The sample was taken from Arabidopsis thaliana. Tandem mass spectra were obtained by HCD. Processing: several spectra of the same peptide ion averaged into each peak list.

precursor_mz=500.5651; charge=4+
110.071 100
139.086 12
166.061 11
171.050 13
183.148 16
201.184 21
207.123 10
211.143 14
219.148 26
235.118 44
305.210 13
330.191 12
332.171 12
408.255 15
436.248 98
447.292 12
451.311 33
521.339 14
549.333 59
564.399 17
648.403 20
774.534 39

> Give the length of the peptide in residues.
12 residues in total.

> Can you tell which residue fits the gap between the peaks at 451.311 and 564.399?
The spacing of 113.088 matches leucine or isoleucine (L/I), whose residue mass is 113.084.

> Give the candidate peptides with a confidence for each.
1. [iTRAQ8plex]-MLVFVPPHPLIK[iTRAQ8plex]	almost certain, 99%

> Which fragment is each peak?
m/z 110.07: imm. H
m/z 183.15: internal PL-CO
m/z 207.12: internal PH-CO
m/z 211.14: internal PL
m/z 235.12: internal PH
m/z 305.21: cleaved tag
m/z 332.17: internal PPH
m/z 408.26: a1+
m/z 436.25: b1+
m/z 451.31: y1+
m/z 521.34: a2+
m/z 549.33: b2+
m/z 564.40: y2+
m/z 648.40: b3+
m/z 774.53: y4+